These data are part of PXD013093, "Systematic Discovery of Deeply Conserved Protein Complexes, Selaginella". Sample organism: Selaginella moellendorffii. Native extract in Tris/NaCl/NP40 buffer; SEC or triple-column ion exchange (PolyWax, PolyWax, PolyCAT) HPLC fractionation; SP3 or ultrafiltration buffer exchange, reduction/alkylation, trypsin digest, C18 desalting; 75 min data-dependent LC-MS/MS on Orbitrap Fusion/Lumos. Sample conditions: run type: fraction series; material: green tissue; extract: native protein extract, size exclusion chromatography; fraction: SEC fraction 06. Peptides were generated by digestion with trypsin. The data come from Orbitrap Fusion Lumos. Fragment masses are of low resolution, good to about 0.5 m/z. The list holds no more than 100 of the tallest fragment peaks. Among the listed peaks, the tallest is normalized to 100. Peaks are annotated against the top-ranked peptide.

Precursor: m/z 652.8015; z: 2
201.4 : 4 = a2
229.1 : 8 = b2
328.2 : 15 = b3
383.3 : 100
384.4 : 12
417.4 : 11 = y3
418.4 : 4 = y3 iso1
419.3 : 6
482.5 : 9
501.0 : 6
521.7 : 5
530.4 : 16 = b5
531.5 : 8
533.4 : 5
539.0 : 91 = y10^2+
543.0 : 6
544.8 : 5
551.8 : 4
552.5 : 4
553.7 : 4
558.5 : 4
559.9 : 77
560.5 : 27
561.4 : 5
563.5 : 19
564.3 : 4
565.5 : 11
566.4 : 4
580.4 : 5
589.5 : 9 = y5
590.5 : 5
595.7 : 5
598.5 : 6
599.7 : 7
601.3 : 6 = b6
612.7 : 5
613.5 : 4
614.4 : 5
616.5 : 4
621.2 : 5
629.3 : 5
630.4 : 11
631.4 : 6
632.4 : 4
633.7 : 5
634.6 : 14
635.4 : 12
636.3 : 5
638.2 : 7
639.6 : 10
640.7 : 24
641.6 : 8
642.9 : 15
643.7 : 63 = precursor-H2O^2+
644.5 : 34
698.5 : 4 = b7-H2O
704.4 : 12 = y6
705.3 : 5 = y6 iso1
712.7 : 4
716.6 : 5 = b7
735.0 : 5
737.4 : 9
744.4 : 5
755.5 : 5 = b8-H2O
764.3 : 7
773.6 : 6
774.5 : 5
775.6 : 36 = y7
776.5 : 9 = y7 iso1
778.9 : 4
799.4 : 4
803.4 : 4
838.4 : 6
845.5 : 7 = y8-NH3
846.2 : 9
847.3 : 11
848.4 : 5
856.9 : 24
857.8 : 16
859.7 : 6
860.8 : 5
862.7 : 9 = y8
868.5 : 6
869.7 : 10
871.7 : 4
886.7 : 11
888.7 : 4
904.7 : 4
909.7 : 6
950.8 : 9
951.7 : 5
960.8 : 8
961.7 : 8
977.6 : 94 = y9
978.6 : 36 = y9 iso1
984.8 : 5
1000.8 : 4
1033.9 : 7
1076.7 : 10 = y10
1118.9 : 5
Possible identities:
- DLVN[Deamidated]SADGDLER, 0.98
PTMs: deamidation on N4; Formula: C52H85N15O24; Calculated mass: 1303.5892 Da; Intensity explained: 38%; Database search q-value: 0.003